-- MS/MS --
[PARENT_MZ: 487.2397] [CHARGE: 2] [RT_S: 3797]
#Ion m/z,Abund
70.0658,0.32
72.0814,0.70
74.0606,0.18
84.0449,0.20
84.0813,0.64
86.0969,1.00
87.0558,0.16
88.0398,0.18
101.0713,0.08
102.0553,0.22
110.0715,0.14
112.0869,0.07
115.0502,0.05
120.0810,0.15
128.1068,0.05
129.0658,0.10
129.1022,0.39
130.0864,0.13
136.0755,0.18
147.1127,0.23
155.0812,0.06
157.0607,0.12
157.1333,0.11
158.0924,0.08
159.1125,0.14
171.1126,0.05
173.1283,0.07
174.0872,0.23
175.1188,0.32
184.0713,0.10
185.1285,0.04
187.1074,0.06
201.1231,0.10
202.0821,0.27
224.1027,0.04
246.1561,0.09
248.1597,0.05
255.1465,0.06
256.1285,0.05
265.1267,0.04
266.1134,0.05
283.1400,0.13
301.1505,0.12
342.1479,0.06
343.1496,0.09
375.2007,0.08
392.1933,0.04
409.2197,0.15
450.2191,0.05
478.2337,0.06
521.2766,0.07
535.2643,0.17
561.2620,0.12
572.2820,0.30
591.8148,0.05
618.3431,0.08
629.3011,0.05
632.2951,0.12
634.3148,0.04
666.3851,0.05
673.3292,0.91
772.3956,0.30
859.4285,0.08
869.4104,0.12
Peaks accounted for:
175.12 y1 +R
409.22 y3 +SF
572.28 y4 +Y
673.33 y5 +T
772.40 y6 +V
859.43 y7 +S
202.08 b2 +NS
301.15 b3 +V
158.09 y1-NH3
392.19 y3-NH3
184.07 b2-H2O
283.14 b3-H2O
87.06 a1
174.09 a2
478.23 precursor-H2O^2
159.11 int. SV-CO
173.13 int. VT-CO
187.11 int. SV
201.12 int. VT
72.08 immonium V
74.06 immonium T
112.09 immonium R-NH3
120.08 immonium F
136.08 immonium Y
First choice: NSVTYSFR
Estimated confidence: confident
Mods: none
Molecular formula: C43H64N12O14
Cleavages seen: 6 of 7
Protein: IQ motif and SEC7 domain-containing protein 1 (Iqsec1, Q8R0S2)
Residues: 794-801
Measured neutral mass: 972.465 Da
Residues the ladder does not order: S6-F7

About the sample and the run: Taxonomy: Mus musculus. Sample details: material: whole brain lysate immunoprecipitate; treatment: anti-Gαo IP, GDP; dose: 100 µM nucleotide; extract: gel plug in-gel tryptic digest. Protease used: trypsin. Acquisition instrument: Q Exactive Plus.